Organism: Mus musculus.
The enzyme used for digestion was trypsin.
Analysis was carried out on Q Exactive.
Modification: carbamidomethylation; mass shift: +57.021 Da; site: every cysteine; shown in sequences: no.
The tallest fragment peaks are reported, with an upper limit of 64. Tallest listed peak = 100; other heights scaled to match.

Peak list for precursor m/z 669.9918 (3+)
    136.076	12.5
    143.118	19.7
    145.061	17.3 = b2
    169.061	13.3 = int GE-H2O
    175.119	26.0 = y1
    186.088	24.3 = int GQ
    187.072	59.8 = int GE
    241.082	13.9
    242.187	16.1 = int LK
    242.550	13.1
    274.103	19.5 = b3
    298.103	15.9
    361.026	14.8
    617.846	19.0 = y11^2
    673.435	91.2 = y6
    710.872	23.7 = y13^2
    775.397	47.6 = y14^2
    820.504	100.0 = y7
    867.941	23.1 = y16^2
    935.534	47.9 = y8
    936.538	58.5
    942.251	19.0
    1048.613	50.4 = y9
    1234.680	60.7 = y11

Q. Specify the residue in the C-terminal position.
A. Arginine, R.

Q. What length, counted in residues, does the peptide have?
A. 19 residues in total.

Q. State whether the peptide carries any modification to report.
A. No, none to report.

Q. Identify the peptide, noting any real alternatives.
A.
- SGEGQEDAGELDFSGLLKR | 99%

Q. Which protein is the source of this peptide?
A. Myosin-binding protein C, slow-type (Mybpc1, A0A571BEN1), residues 165 to 183.

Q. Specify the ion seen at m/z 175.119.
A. mz=175.119; ion=y1; description=the last residue (R), charge 1+

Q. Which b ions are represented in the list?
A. b2 and b3.